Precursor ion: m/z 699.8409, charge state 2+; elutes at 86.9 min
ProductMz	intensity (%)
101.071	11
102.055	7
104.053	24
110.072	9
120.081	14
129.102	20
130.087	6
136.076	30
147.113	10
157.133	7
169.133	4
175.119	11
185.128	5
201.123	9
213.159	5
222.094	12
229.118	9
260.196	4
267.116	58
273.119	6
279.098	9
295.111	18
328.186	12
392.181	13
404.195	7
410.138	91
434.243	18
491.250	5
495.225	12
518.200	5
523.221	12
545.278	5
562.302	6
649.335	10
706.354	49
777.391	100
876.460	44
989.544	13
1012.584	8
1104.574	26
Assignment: MYDLVAGSQC(pam)LK
Estimated confidence: probable, 90%
Modifications: propionamide on C10 | Calculated mass: 1397.6683 Da | Precursor error: -0.8 ppm | Source protein: Glycerol-3-phosphate dehydrogenase, mitochondrial (Gpd2, Q64521) | Residues: 179-190 | Species: Mus musculus | Residues whose order the peaks leave open: M1-Y2
Interpreted peaks: 147.11: y1, 260.20: y2, 434.24: y3, 562.30: y4, 649.34: y5, 706.35: y6, 777.39: y7, 876.46: y8, 989.54: y9, 1104.57: y10, 295.11: b2, 410.14: b3, 523.22: b4, 129.10: y1-H2O, 130.09: y1-NH3, 545.28: y4-NH3, 267.12: a2, 495.23: a4, 201.12: int. DL-CO, 213.16: int. LV, 229.12: int. DL, 273.12: int. GSQ, 279.10: int. YD, 328.19: int. DLV, 392.18: int. YDL, 491.25: int. YDLV, 101.07: Imm-Q, 104.05: Imm-M, 136.08: Imm-Y

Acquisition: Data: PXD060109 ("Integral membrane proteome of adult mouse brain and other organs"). Source organism: Mus musculus. Sample conditions: genotype: wild type; material: intestine; extract: integral membrane fraction (carbonate-extracted); time: adult. The digesting enzyme was trypsin.